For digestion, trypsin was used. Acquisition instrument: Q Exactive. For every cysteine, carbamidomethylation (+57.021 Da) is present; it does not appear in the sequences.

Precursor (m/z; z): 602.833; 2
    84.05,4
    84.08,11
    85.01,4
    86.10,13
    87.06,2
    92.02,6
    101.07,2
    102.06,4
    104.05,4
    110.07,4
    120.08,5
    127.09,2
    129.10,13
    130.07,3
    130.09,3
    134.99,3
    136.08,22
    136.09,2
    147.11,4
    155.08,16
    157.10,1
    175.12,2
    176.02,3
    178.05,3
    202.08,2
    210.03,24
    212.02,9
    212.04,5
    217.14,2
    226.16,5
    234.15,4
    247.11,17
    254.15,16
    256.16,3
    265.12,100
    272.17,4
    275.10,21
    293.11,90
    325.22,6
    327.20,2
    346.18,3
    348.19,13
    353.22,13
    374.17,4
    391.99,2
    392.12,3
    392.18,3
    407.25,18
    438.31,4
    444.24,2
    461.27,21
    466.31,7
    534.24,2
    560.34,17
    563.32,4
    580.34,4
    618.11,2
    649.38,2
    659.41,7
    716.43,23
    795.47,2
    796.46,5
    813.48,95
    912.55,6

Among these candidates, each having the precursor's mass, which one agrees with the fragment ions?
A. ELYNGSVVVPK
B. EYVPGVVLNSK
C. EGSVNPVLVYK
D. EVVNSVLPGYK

B
Matches (b and y ions) = 1 for A, 12 for B, 1 for C and 1 for D.

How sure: very strong
Peak identities: 265.12 is a2, 813.48 is y8, 293.11 is b2, 716.43 is y7, 136.08 is Imm-Y, 275.10 is b2-H2O, 461.27 is y4, 407.25 is y8++, 560.34 is y5, 254.15 is VPG internal, 155.08 is PG internal, 129.10 is y1-H2O, 353.22 is VPGV internal, 348.19 is y3, 86.10 is Imm-L/I, 84.08 is Imm-K-NH3, 659.41 is y6, 466.31 is PGVVL internal, 912.55 is y9, 796.46 is y8-NH3, 102.06 is a1, 147.11 is y1, 234.15 is y2, 84.05 is Imm-E-H2O, 374.17 is b3-H2O, 392.18 is b3, 130.09 is y1-NH3, 256.16 is GVV internal, 795.47 is y8-H2O, 127.09 is PG-CO internal, 327.20 is VLN internal, 444.24 is y4-NH3, 87.06 is Imm-N, 202.08 is NS internal, 157.10 is GV internal